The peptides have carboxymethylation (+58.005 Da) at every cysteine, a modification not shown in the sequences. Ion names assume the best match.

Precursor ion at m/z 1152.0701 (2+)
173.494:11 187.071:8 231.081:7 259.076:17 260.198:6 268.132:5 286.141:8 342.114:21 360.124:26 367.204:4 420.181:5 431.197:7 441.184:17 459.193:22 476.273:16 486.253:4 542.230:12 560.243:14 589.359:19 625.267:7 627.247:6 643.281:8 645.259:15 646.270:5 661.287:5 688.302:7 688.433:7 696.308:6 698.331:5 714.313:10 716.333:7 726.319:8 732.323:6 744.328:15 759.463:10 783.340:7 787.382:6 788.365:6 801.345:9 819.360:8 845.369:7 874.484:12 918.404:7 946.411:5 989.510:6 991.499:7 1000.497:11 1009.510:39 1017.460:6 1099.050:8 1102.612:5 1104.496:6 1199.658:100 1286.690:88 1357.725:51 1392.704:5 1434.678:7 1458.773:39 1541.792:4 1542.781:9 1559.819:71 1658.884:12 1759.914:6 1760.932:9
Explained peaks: y2 +LK 260.198, y4 +SE 476.273, y5 +L 589.359, y6 +V 688.433, y7 +A 759.463, y8 +D 874.484, y9 +D 989.510, y10 +L 1102.612, y11 +P 1199.658, y12 +S 1286.690, y13 +A 1357.725, y14 +T 1458.773, y15 +T 1559.819, y16 +V 1658.884, y17 +T 1759.914, y19^2 +PC 1009.510, b2 +GE 187.071, b3 +V 286.141, b6 +PCT 645.259, b7 +V 744.328, b8 +T 845.369, b9 +T 946.411, b10 +A 1017.460, b11 +S 1104.496, y15-18 1541.792, y15-17 1542.781, y19-18^2 1000.497, b3-18 268.132, b6-18 627.247, b7-18 726.319, a7 716.333, PC-28 internal 231.081, PC internal 259.076, PCT-18 internal 342.114, PCT internal 360.124, VPCT internal 459.193, PCTVT internal 560.243, PCTVTT internal 661.287, y17 M+1 1760.932
Top hit: GEVPCTVTTASPLDDAVLSELK
Probability: 0.99
Competing matches: nothing close
Modifications: only the fixed ones
Molecular formula: C98H163N23O38S
Theoretical neutral mass: 2302.1250 Da
Precursor error: +0.3 ppm
Backbone bonds with an ion: 17 of 21
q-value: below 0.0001
Source protein: ATP synthase peripheral stalk subunit OSCP, mitochondrial (Atp5po, Q9DB20)
Organism: Mus musculus
Precursor neutral mass: 2302.126 Da
Order not shown by the fragments: G1-E2, P4-C5, S19-E20, L21-K22

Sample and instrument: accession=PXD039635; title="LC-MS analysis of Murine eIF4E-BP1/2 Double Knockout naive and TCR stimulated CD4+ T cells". Organism: Mus musculus. Sample conditions: material: CD4+ T cells. The protease used was trypsin. Instrument used: Orbitrap Fusion.